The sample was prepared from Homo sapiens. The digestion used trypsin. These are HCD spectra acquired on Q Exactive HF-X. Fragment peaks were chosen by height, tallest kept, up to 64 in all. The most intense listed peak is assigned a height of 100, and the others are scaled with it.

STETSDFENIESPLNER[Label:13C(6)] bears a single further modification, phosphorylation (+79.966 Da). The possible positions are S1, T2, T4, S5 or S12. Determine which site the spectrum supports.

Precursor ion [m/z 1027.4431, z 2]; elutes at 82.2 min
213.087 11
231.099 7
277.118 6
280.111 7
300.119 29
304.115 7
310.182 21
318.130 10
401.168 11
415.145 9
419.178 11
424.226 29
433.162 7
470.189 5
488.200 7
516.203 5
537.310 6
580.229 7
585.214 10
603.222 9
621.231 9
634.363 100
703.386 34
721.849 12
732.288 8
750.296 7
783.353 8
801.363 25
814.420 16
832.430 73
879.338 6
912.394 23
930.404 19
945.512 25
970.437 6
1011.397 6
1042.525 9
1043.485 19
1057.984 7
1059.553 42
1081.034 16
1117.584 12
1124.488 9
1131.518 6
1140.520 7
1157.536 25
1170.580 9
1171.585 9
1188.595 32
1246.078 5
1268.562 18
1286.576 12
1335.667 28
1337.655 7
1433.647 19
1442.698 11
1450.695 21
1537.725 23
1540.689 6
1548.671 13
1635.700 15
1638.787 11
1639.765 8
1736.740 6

A fit to y6 at 801.363, y8 at 1043.485 and y9 at 1157.536 is obtained with S12 and not with S5. S12 fits y6 at 801.363, y8 at 1043.485 and y9 at 1157.536; the alternative, T4, fails to. Ion(s) y6 at 801.363, y8 at 1043.485 and y9 at 1157.536: match for S12, no match for T2. S12 carries the modification: STETSDFENIES[Phospho]PLNER[Label:13C(6)].

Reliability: almost certain, 99%
Identified fragments: 634.363 -> y5, 832.430 -> y7-H3PO4, 1059.553 -> y9-H3PO4, 703.386 -> y6-H3PO4, 1188.595 -> y10-H3PO4, 424.226 -> y3, 300.119 -> b3-H2O, 1335.667 -> y11-H3PO4, 945.512 -> y8-H3PO4, 1157.536 -> y9, 801.363 -> y6, 1537.725 -> y13-H3PO4, 912.394 -> y7-H2O, 310.182 -> y2, 1450.695 -> y12-H3PO4, 1043.485 -> y8, 930.404 -> y7, 1433.647 -> y11, 1268.562 -> y10-H2O, 1635.700 -> y13, 1548.671 -> y12, 1286.576 -> y10, 401.168 -> b4-H2O, 213.087 -> TE-H2O internal, 1638.787 -> y14-H3PO4, 419.178 -> b4, 318.130 -> b3, 603.222 -> b6-H2O, 1124.488 -> b10, 783.353 -> y6-H2O, 750.296 -> b7-H2O, 231.099 -> TE internal, 488.200 -> b5-H2O, 304.115 -> TSD internal, 537.310 -> y4, 277.118 -> FE internal, 1736.740 -> y14, 879.338 -> b8-H2O, 1011.397 -> b9